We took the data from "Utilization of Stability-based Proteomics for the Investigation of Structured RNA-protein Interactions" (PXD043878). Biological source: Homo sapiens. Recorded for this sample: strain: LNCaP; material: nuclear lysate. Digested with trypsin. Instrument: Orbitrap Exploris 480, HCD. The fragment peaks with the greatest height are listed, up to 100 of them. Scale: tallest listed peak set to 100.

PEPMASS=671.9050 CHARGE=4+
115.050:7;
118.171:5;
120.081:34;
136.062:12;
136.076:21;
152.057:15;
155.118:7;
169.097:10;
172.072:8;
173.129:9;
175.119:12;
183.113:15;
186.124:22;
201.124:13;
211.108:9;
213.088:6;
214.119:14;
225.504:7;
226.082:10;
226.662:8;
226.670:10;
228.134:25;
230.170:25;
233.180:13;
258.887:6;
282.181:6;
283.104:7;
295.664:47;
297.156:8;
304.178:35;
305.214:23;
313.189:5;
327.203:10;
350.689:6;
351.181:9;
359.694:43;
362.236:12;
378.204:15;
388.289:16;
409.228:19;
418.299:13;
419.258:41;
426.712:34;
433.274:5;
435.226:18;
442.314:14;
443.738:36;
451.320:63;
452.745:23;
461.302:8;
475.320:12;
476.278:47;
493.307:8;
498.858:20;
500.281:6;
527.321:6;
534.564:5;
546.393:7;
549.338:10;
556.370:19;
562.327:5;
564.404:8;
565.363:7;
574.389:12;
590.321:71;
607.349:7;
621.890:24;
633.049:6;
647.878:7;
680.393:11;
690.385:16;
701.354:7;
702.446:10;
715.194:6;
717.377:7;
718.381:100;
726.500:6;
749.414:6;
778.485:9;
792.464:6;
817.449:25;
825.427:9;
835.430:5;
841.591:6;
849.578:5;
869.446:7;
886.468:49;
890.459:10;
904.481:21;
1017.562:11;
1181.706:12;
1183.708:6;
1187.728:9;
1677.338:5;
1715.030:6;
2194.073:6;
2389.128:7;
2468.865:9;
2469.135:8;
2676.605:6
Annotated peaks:
y1 +K[TMTpro]: 451.320
y2^2+ +K[TMTpro]: 442.314
y3^2+ +L: 498.858
y4^2+ +D: 556.370
y5^2+ +M: 621.890
b1 +[TMTpro]-G: 362.236
b2 +G: 419.258
b3 +G: 476.278
b4 +N: 590.321
b5 +Q: 718.381
b6 +V: 817.449
b7 +S: 904.481
b8 +L: 1017.562
b5-17: 701.354
b7-18: 886.468
a4: 562.327
a5: 690.385
int. NVV: 313.189
int. LNV: 327.203
int. MDLK[TMTpro]: 792.464
intact tag: 305.214
Call: [TMTpro]-GGGNQVSLLNVVMDLK[TMTpro]K[TMTpro]
Confidence: 99%
Modifications: a TMTpro tag on the N-terminus, a TMTpro tag on K16 and a TMTpro tag on K17
Calculated mass: 2683.5876 Da
Bonds covered: 13 of 16
Precursor neutral mass: 2683.591 Da
Residues the ladder does not order: L9-V12